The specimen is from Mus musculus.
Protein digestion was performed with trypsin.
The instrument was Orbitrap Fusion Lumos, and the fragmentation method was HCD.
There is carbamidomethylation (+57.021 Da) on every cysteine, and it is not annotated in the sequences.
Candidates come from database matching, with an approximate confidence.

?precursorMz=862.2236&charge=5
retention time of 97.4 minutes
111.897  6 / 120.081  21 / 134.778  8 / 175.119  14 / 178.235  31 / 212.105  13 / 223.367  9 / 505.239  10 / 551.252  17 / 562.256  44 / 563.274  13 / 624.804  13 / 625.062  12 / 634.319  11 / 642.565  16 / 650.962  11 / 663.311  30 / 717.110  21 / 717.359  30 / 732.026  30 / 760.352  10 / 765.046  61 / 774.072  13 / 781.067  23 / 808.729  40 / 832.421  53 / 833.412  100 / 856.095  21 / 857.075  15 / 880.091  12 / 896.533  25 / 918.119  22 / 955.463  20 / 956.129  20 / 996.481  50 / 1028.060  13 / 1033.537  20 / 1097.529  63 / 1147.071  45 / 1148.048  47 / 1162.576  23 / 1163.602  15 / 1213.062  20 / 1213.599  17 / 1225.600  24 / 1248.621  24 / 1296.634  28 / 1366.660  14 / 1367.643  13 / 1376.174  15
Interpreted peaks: y1 +R 175.119, y4 +SQD 505.239, y5 +G 562.256, y6 +T 663.311, y8 +GL 833.412, y9 +Y 996.481, y10 +T 1097.529, y11 +Q 1225.600, y12 +A 1296.634, b4 551.252, b18³⁺ 732.026, b19²⁺ +V 1147.071, b19³⁺ 765.046, b20³⁺ +M 808.729, b21³⁺ +A 832.421, b22³⁺ +A 856.095, b24²⁺ +AN 1376.174, b25³⁺ +L 955.463, b24-NH3²⁺ 1367.643, immonium F 120.081
Candidates:
1. RCPHPLTFDVNNTLHLDYVMAAANLFAQTYGLTGSQDR | strong
Modified residues: only the fixed ones
Molecular formula: C189H288N54O58S2
Theoretical neutral mass: 4306.0688 Da
Share of listed intensity explained: 57%
Backbone bonds with an ion: 17 of 37
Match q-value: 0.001
Source protein: Ubiquitin-like modifier-activating enzyme 1 (Uba1, Q02053)
Protein positions: 747-784
Protein's organism: Mus musculus
Precursor neutral mass: 4306.082 Da